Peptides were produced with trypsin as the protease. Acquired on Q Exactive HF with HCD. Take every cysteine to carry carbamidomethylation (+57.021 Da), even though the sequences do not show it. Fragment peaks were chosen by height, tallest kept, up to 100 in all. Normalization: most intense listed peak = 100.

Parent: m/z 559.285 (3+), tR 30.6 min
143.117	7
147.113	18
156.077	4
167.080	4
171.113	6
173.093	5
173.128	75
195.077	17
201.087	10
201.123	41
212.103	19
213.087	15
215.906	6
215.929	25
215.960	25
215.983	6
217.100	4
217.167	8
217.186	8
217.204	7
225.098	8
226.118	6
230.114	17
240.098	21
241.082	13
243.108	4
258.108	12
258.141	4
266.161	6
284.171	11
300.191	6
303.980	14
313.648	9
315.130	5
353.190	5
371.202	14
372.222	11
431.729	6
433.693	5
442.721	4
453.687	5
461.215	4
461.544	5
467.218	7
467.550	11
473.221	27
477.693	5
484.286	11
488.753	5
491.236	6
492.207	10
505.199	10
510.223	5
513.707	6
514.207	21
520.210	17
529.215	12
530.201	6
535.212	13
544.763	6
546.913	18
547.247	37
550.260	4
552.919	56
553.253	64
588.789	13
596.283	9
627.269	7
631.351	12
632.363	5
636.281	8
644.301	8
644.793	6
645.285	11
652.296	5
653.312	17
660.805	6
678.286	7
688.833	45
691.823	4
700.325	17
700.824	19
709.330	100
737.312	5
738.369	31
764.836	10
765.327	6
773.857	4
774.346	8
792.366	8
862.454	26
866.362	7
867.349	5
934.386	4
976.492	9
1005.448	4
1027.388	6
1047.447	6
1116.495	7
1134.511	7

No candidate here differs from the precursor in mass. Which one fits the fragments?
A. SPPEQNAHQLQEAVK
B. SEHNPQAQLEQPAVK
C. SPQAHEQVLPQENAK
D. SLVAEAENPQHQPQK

D. The counts of b and y ions that match are 1 for A, 2 for B, 1 for C and 12 for D.

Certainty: very high
Annotation: y1 at 147.113, a2 at 173.128, b2 at 201.123, y2-NH3 at 258.141, b3 at 300.191, int AEN at 315.130, y3 at 372.222, y7++ at 431.729, y8++ at 488.753, int PQHQ at 491.236, y9-NH3++ at 544.763, b11++ at 588.789, b12-NH3++ at 644.301, y11-NH3++ at 644.793, y11++ at 653.312, y12++ at 688.833, y13++ at 738.369, y7 at 862.454, y8 at 976.492